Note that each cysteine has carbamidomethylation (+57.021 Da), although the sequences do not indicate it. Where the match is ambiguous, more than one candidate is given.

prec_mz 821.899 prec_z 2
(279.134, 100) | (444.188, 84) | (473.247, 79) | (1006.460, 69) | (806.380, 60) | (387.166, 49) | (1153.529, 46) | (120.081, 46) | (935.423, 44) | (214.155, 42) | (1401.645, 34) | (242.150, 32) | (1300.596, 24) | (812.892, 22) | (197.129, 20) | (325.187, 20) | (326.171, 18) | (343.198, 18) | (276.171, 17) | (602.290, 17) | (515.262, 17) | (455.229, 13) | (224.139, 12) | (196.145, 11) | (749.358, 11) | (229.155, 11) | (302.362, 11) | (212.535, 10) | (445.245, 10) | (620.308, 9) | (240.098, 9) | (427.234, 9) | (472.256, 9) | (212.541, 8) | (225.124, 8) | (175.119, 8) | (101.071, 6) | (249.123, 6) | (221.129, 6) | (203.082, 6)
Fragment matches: {"175.119": "y1", "473.247": "y5", "602.290": "y6", "749.358": "y7", "806.380": "y8", "935.423": "y9", "1006.460": "y10", "1153.529": "y11", "1300.596": "y12", "1401.645": "y13", "242.150": "b2", "343.198": "b3", "224.139": "b2-H2O", "225.124": "b2-NH3", "325.187": "b3-H2O", "326.171": "b3-NH3", "472.256": "b4-H2O", "620.308": "b5-NH3", "101.071": "a1", "214.155": "a2", "812.892": "precursor-H2O++", "221.129": "TF-CO internal", "249.123": "TF internal", "120.081": "imm. F"}
Sequences that fit:
  QLTFFAEGFEPGSGR (50%)
  QITFFAEGFEPGSGR (50%)
The sequence fits with Ile and with Leu.
Neutral mass: 1641.783 Da

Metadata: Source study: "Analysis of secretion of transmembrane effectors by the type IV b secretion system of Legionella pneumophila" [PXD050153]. Organism: Legionella pneumophila. Digestion of the proteins employed trypsin. The fragmentation method was HCD, and the measurements were made on Q Exactive.